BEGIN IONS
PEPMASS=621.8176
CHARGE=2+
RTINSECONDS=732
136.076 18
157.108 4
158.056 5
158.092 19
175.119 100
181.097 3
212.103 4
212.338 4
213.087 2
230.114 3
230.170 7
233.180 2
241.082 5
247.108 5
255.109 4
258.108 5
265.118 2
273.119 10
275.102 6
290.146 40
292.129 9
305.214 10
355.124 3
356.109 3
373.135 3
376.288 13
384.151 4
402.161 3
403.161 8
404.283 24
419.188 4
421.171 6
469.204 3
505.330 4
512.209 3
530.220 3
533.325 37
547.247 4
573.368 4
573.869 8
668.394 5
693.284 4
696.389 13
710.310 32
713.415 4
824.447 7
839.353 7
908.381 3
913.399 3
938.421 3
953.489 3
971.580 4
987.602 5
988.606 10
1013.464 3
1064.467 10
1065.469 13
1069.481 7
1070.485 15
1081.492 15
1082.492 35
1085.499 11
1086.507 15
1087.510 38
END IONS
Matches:
1. (tmtpro)-VEYQEDR [confident, 99%]
Chemical formula: C47[13C]7H84N12[15N]2O19 | Calculated monoisotopic mass: 1241.6213 Da | Precursor error: -0.5 ppm | Bonds covered: 6 of 6 | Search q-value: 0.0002 | Species: Rattus norvegicus | Neutral mass: 1241.621 Da | Order taken from the database: none
Assignments: 175.12 -> y1+ +R, 290.15 -> y2+ +D, 419.19 -> y3+ +E, 547.25 -> y4+ +Q, 710.31 -> y5+ +Y, 839.35 -> y6+ +E, 404.28 -> b1+ +(tmtpro)-V, 533.33 -> b2+ +E, 696.39 -> b3+ +Y, 824.45 -> b4+ +Q, 953.49 -> b5+ +E, 157.11 -> y1-H2O+, 158.09 -> y1-NH3+, 273.12 -> y2-NH3+, 402.16 -> y3-NH3+, 530.22 -> y4-NH3+, 265.12 -> y4-H2O++, 693.28 -> y5-NH3+, 376.29 -> a1+, 505.33 -> a2+, 668.39 -> a3+, 230.11 -> int(QE-CO), 258.11 -> int(QE), 292.13 -> int(YQ), 355.12 -> int(QED-H2O), 373.14 -> int(QED), 403.16 -> int(EYQ-H2O), 421.17 -> int(EYQ), 136.08 -> Imm-Y, 305.21 -> whole tag

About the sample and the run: The sample was obtained from Rattus norvegicus. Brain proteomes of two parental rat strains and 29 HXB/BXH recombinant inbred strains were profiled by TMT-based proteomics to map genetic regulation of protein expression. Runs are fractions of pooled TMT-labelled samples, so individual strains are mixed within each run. Sample details: material: whole brain. The protein sample was treated with trypsin for digestion. Precursors were fragmented using HCD; instrument: Orbitrap Fusion.